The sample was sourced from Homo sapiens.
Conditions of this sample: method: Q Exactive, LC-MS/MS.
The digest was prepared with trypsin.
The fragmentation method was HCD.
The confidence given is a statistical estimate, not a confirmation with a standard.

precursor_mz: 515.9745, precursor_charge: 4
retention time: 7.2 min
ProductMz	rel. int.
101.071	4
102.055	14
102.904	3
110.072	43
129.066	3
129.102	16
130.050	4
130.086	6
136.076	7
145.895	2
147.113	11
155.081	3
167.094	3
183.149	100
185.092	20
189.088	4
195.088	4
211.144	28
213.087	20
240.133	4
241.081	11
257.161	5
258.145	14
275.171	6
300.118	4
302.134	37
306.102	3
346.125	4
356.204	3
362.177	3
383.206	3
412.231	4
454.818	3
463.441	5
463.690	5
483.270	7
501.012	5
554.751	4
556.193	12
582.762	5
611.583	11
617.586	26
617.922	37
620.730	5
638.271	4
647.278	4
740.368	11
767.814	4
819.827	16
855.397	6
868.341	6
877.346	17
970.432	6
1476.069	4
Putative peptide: PLPDSEEEGHDN[Deamidated]QEAHQK (confidence 95%)
Modified residues: deamidation on N12
Elemental formula: C84H125N25O36
Calculated mass: 2059.8719 Da
Share of listed intensity explained: 78%
Protein match: Nuclear receptor coactivator 2 (NCOA2, Q15596)
Protein positions: 206-223
Taxon: Homo sapiens
Observed mass: 2059.869 Da
Residues whose order the peaks leave open: P1-L2, S5-E7, G9-H10, Q13-E14
Assignments: Imm-Q = 101.071; Imm-E = 102.055; Imm-H = 110.072; y1-18 = 129.102; y1-17 = 130.086; y1 = 147.113; GH-28 internal = 167.094; a2 = 183.149; PD-28 internal = 185.092; GH internal = 195.088; b2 = 211.144; PD internal = 213.087; y2-18 = 257.161; y2-17 = 258.145; y2 = 275.171; PDS internal = 300.118; SEE internal = 346.125; y6-17(2+) = 362.177; y3 = 412.231; y16(4+) = 463.441; y16(4+) M+1 = 463.690; y4 = 483.270; y10(2+) = 582.762; y16(3+) = 617.586; y16(3+) M+1 = 617.922; y11-18(2+) = 638.271; y11(2+) = 647.278; y6 = 740.368; y13-17(2+) = 767.814; y14(2+) = 819.827; y7 = 855.397; y15-18(2+) = 868.341; y15(2+) = 877.346; y8 = 970.432